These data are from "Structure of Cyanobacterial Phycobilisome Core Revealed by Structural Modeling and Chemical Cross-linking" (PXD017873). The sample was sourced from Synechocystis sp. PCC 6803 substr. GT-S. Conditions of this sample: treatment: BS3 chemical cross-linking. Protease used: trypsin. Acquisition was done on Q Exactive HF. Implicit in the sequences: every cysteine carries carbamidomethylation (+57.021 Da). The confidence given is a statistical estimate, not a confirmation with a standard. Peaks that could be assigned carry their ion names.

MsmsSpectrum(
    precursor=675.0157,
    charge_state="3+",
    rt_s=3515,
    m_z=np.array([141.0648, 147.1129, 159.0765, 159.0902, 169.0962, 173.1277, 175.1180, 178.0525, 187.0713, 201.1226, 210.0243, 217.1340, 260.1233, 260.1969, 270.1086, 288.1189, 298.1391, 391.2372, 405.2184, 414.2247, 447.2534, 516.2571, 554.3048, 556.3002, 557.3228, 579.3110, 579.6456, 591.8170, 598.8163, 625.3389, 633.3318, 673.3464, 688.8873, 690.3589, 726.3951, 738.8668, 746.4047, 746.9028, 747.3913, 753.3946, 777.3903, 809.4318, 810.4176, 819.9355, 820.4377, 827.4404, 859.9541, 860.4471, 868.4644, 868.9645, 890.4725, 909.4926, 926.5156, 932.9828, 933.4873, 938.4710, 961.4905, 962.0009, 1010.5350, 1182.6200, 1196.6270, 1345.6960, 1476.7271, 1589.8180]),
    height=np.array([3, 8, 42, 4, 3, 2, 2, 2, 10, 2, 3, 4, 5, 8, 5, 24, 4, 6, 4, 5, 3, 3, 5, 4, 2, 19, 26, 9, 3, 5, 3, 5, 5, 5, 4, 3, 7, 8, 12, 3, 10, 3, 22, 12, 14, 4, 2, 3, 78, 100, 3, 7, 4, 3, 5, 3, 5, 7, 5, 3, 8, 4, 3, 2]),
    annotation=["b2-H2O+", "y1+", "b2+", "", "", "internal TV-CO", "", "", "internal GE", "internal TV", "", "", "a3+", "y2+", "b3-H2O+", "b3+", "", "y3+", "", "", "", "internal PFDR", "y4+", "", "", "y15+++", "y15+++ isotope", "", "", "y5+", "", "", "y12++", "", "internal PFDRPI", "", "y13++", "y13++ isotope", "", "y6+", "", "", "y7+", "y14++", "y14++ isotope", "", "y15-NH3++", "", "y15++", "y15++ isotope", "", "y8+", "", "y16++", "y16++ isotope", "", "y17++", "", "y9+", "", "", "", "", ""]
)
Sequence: TGEPFDRPITVGQAYMLK
Confidence: 0.99
Calculated monoisotopic mass: 2022.0244 Da
Explained intensity: 76%
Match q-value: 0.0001
Organism: Synechocystis sp.